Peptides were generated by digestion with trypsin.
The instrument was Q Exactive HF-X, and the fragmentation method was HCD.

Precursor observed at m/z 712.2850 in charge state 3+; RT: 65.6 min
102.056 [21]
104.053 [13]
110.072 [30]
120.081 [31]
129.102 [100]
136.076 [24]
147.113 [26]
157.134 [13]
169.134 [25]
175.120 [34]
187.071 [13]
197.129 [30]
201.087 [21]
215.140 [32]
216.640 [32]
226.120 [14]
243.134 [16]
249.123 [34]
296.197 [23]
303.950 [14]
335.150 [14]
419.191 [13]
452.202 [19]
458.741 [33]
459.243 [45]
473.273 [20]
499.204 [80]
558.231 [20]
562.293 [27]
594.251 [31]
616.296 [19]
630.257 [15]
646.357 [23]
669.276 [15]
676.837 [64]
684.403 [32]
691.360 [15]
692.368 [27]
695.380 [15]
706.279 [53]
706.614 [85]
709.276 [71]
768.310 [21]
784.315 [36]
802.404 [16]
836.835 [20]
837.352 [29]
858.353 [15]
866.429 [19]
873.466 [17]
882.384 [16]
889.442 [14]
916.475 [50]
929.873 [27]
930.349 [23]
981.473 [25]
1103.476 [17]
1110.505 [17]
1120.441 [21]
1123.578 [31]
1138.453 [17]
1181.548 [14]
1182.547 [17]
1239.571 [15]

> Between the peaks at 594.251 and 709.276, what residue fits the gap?
The gap is 115.025, which matches aspartate (D), residue mass 115.027.

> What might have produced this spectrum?
EFGEHFEFDC[+57.0215]KDC[+57.0215]VC[+57.0215]R, 99%

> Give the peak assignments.
* 175.120 = y1
* 335.150 = y2
* 594.251 = y4
* 709.276 = y5
* 419.191 = y6^2+
* 499.204 = y7^2+
* 630.257 = y9^2+
* 768.310 = y11^2+
* 836.835 = y12^2+
* 929.873 = y14^2+
* 669.276 = y15^3+
* 1138.453 = b9
* 858.353 = b7-H2O
* 1120.441 = b9-H2O
* 102.056 = a1
* 249.123 = a2
* 706.279 = prec-H2O^3+
* 706.614 = prec-NH3^3+
* 110.072 = H immonium
* 120.081 = F immonium